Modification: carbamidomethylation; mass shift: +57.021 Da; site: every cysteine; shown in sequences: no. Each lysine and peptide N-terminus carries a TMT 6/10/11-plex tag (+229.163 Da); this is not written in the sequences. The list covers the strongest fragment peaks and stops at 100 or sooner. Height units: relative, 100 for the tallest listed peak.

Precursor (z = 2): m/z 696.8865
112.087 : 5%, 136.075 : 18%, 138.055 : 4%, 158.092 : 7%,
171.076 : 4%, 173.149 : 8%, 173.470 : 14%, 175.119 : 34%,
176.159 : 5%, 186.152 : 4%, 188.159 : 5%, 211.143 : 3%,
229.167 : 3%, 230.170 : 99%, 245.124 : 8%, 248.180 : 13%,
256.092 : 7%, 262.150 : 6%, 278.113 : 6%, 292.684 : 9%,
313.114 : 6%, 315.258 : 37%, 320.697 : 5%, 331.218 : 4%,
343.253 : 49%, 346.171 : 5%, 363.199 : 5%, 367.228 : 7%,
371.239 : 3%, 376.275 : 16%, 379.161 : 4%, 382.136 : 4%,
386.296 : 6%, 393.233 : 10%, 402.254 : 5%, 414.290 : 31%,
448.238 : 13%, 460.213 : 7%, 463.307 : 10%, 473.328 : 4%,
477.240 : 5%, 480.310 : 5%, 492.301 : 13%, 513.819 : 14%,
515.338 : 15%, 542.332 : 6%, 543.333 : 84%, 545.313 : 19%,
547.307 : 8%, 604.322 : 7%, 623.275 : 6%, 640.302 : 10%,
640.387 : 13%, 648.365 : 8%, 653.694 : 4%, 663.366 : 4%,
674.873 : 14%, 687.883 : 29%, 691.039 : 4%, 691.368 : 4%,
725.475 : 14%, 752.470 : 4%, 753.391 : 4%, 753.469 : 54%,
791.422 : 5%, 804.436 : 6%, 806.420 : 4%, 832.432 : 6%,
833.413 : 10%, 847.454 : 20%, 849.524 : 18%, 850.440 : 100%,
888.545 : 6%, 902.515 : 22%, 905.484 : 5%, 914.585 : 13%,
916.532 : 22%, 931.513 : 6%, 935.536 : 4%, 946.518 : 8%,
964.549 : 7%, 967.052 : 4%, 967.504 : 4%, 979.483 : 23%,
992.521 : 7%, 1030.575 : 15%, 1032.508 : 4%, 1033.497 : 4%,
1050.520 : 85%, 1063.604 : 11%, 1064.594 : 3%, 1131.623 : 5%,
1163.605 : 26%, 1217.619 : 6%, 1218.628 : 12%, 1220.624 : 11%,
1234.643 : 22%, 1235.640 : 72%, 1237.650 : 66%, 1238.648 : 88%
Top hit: IAEPIYNTSR, 99%
Calculated monoisotopic mass: 1391.7612 Da | Precursor error: -2.0 ppm | Explained intensity: 53% | Backbone bonds with an ion: 9 of 9 | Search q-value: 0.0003 | From protein: Acyltransferase-like protein (CTHT_0068410, G0SH23) | Residues: 257-266 | Neutral mass: 1391.758 Da | Residues whose order the peaks leave open: none
Identified fragments: y1 (175.12) | y2 (262.15) | y3 (363.20) | y4 (477.24) | y5 (640.30) | y6 (753.39) | y7 (850.44) | y8 (979.48) | y9 (1050.52) | b1 (343.25) | b2 (414.29) | b3 (543.33) | b4 (640.39) | b5 (753.47) | b6 (916.53) | b7 (1030.58) | b8 (1131.62) | y1-NH3 (158.09) | y2-NH3 (245.12) | y3-NH3 (346.17) | y4-NH3 (460.21) | y5-NH3 (623.28) | y7-H2O (832.43) | y7-NH3 (833.41) | y9-H2O (1032.51) | y9-NH3 (1033.50) | a1 (315.26) | a2 (386.30) | a3 (515.34) | a5 (725.48) | p-H2O^2 (687.88) | internal PI (211.14) | internal YN (278.11) | internal YNT (379.16) | imm R-NH3 (112.09) | imm Y (136.08) | cleaved tag (230.17)

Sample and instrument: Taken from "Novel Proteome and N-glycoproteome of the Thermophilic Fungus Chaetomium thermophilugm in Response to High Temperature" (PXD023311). Sample source (organism): Thermochaetoides thermophila. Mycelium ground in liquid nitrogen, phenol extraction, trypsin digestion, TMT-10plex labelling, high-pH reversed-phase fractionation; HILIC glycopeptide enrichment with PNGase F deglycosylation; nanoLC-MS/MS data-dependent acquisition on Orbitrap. Proteins were cut into peptides with trypsin. Instrument: Q Exactive Plus; fragmentation: HCD.